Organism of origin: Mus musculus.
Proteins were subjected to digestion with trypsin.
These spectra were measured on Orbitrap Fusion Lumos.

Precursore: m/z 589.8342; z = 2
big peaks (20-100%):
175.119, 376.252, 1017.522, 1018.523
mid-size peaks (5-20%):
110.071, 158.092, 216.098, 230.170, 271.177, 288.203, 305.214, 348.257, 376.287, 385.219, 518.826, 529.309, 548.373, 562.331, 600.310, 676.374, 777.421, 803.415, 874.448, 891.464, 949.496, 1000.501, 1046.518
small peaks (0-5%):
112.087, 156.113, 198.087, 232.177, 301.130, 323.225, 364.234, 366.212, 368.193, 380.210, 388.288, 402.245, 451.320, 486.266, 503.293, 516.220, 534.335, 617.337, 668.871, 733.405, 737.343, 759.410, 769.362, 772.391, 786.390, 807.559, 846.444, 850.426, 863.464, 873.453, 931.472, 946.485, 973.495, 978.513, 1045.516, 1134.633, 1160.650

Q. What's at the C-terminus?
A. Arginine, R.

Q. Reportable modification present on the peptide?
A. Yes. To be listed: a TMTpro tag on the N-terminus.

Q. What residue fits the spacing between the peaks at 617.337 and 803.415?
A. The difference is 186.078, which corresponds to tryptophan (W), residue mass 186.079.

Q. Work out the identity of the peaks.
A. 112.087 = Imm-R-NH3, 158.092 = y1-NH3, 175.119 = y1, 271.177 = y2-NH3, 288.203 = y2, 305.214 = whole tag, 348.257 = a1, 376.252 = b1, 385.219 = y3-NH3, 402.245 = y3, 486.266 = y4-NH3, 503.293 = y4, 516.220 = internal WNTN, 534.335 = a2, 562.331 = b2, 600.310 = y5-NH3, 617.337 = y5, 676.374 = b3, 759.410 = b4-H2O, 777.421 = b4, 786.390 = y6-NH3, 803.415 = y6, 863.464 = a5, 873.453 = b5-H2O, 891.464 = b5

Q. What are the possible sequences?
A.
#1 (+304.21)-AWNTNLR - 99%

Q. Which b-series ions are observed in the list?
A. b1, b2, b3, b4 and b5.